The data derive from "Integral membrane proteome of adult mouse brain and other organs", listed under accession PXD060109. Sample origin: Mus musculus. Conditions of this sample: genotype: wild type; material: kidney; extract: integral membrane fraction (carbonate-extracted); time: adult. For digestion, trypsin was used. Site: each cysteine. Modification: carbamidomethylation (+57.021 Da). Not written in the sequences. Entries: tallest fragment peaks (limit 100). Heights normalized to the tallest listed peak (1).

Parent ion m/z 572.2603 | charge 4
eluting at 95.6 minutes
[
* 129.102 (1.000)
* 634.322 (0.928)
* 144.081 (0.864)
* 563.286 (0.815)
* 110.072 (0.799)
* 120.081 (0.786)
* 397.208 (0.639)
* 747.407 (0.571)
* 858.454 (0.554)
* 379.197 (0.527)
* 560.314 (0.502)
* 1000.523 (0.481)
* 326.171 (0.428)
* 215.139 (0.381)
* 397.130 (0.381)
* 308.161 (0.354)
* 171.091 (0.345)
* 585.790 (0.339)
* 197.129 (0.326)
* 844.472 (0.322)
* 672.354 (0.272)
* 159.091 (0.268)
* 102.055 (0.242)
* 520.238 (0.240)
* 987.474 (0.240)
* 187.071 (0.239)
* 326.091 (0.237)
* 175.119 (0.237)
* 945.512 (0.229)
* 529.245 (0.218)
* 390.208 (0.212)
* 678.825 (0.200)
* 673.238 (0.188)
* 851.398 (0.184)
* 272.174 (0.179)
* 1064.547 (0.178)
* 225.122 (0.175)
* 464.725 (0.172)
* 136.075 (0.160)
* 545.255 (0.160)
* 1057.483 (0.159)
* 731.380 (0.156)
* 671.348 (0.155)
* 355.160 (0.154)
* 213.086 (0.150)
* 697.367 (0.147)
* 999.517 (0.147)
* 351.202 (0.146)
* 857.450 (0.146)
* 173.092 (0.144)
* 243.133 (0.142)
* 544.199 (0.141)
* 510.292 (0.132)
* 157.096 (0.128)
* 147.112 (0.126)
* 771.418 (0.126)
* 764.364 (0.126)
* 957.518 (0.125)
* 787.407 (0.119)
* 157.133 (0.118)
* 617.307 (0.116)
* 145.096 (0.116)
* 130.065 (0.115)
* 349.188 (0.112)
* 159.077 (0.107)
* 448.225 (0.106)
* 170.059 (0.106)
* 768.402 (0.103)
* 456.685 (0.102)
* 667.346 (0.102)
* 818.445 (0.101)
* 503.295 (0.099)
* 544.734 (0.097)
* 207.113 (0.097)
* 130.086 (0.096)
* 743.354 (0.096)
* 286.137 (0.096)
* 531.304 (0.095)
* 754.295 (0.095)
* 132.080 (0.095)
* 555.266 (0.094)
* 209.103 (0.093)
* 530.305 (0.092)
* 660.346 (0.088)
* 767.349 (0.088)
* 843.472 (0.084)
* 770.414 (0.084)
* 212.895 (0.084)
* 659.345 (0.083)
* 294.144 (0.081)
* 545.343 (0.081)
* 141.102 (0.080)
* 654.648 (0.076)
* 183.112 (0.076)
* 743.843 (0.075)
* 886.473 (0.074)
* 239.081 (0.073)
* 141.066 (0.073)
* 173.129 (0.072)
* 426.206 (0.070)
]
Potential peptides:
1. (fo)-CHAFEKEWIECAHGIGGTR (85%)
PTMs: formylation on the N-terminus; Precursor error: +0.6 ppm; Protein: NADH dehydrogenase [ubiquinone] iron-sulfur protein 5 (Ndufs5, Q99LY9)
Peak annotations: 175.119 y_1 | 390.208 y_4 | 503.295 y_5 | 560.314 y_6 | 697.367 y_7 | 349.188 y_7^2 | 768.402 y_8 | 464.725 y_9^2 | 1057.483 y_10 | 529.245 y_10^2 | 585.790 y_11^2 | 678.825 y_12^2 | 743.354 y_13^2 | 326.091 b_2 | 397.130 b_3 | 544.199 b_4 | 673.238 b_5 | 520.238 y_10-H2O^2 | 456.685 b_7-H2O^2 | 102.055 Imm-E | 110.072 Imm-H | 120.081 Imm-F | 159.091 Imm-W